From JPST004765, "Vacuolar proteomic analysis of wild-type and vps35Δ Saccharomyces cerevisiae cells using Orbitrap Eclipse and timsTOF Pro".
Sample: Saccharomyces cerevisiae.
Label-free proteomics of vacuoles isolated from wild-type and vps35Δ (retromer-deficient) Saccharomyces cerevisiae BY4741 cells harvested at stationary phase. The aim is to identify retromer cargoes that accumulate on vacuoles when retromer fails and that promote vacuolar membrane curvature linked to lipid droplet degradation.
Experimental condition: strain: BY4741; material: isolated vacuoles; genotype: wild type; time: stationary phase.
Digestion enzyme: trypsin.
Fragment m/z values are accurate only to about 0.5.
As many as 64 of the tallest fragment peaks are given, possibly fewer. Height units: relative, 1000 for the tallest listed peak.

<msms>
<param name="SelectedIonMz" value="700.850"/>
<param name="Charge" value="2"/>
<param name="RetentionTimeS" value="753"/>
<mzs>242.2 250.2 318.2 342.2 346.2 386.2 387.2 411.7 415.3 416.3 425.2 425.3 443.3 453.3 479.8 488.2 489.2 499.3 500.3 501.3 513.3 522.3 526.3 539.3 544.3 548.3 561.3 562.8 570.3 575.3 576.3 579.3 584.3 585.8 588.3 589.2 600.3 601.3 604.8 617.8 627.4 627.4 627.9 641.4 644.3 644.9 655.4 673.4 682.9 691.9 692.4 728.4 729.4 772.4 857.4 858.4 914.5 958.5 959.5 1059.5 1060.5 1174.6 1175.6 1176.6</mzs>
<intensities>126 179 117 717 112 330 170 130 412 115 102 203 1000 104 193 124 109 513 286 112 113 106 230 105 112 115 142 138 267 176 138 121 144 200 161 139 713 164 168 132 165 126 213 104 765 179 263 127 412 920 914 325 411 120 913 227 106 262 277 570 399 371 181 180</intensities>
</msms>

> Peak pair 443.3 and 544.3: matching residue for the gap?
The peaks are 101.0 apart, matching threonine (T) with residue mass 101.0.

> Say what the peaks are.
{"b3": 342.2, "y3": 386.2, "a4": 415.3, "b4-H2O": 425.3, "b4": 443.3, "y8^2": 479.8, "y4": 499.3, "b5-H2O": 526.3, "b5": 544.3, "y5": 600.3, "y5 13C": 601.3, "y11^2": 644.3, "b6-H2O": 655.4, "b6": 673.4, "prec-H2O^2": 691.9, "y6": 728.4, "y7": 857.4, "y7 13C": 858.4, "y8": 958.5, "y9": 1059.5, "y9 13C": 1060.5, "y10": 1174.6, "y10 13C": 1175.6}

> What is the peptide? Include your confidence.
ILDTTEQTLHTE - 99%